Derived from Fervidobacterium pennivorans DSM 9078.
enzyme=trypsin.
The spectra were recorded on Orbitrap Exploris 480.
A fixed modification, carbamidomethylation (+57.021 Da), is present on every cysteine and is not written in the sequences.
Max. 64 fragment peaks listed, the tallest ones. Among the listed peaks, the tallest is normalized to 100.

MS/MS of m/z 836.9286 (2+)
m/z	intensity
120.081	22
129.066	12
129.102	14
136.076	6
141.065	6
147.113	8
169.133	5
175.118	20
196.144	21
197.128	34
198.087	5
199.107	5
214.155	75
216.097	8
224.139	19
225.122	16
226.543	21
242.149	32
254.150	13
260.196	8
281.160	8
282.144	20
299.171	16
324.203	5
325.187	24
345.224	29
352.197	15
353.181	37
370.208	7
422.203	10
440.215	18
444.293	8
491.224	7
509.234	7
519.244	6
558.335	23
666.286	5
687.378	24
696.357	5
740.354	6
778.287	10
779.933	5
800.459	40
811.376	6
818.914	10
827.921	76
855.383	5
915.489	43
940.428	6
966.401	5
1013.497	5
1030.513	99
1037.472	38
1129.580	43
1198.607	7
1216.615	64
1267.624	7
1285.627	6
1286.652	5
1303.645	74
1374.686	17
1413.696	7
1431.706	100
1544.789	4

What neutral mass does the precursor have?
From (m/z − 1.00728) × 2 we get 1671.843 Da.

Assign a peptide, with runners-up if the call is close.
- QLGASSVDDLENVGLR - confident

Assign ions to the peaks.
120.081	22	?
129.066	12	internal GA
129.102	14	?
136.076	6	?
141.065	6	?
147.113	8	?
169.133	5	?
175.118	20	y1
196.144	21	?
197.128	34	?
198.087	5	internal GAS-H2O
199.107	5	?
214.155	75	a2
216.097	8	internal GAS
224.139	19	b2-H2O
225.122	16	b2-NH3
226.543	21	?
242.149	32	b2
254.150	13	?
260.196	8	?
281.160	8	b3-H2O
282.144	20	b3-NH3
299.171	16	b3
324.203	5	?
325.187	24	?
345.224	29	y3
352.197	15	b4-H2O
353.181	37	b4-NH3
370.208	7	b4
422.203	10	?
440.215	18	b5-NH3
444.293	8	y4
491.224	7	?
509.234	7	?
519.244	6	?
558.335	23	y5
666.286	5	?
687.378	24	y6
696.357	5	?
740.354	6	b8-H2O
778.287	10	?
779.933	5	?
800.459	40	y7
811.376	6	?
818.914	10	?
827.921	76	p-H2O++
855.383	5	b9-H2O
915.489	43	y8
940.428	6	?
966.401	5	?
1013.497	5	y9-NH3
1030.513	99	y9
1037.472	38	?
1129.580	43	y10
1198.607	7	y11-H2O
1216.615	64	y11
1267.624	7	?
1285.627	6	y12-H2O
1286.652	5	?
1303.645	74	y12
1374.686	17	y13
1413.696	7	y14-H2O
1431.706	100	y14
1544.789	4	y15

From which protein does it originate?
Rad50/SbcC-type AAA domain-containing protein (Ferpe_1043, H9UCA7), residues 287 to 302.

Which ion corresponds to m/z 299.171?
m/z 299.171 = b3; the first 3 residues (QLG), charge 1+.

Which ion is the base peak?
For m/z 1431.706, the assignment is y14: the last 14 residues (GASSVDDLENVGLR), charge 1+.